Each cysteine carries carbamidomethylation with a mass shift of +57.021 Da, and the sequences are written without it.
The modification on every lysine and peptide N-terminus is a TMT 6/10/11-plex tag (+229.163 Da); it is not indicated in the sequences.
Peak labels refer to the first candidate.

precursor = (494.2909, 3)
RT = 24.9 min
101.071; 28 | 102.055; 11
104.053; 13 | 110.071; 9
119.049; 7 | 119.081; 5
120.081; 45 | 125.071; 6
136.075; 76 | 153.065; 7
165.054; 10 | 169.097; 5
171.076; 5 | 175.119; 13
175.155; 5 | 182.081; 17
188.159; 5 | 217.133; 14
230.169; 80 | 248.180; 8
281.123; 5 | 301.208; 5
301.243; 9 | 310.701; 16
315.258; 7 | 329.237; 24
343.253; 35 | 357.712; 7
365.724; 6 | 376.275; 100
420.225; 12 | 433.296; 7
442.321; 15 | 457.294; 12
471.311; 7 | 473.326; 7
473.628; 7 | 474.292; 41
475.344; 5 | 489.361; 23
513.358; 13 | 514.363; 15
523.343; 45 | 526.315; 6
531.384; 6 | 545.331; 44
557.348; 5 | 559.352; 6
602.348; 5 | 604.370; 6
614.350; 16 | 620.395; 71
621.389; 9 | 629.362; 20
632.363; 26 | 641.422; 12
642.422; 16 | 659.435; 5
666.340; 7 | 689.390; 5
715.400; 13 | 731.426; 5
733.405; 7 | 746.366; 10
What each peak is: y1 +K 376.275, y2 +F 523.343, y3 +P 620.395, y3(2+) 310.701, b1 +L 343.253, b2 +M 474.292, b3 +A 545.331, b4 +S 632.363, b5 +T 733.405, y4-NH3 731.426, b4-H2O 614.350, b5-H2O 715.400, a1 315.258, a4 604.370, Imm-Q 101.071, Imm-M 104.053, Imm-F 120.081, whole tag 230.169
Likeliest peptide: LMASTQPFK 99%
Modifications: only the fixed ones
Calculated mass: 1479.8525 Da
Precursor mass error: -1.1 ppm
Share of listed intensity explained: 55%
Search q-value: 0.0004
Precursor neutral mass: 1479.851 Da

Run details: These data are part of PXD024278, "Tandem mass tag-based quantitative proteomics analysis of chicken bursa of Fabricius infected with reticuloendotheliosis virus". Sample from Gallus gallus. Protease for the digest: trypsin. The fragmentation method was HCD, and the measurements were made on Q Exactive Plus.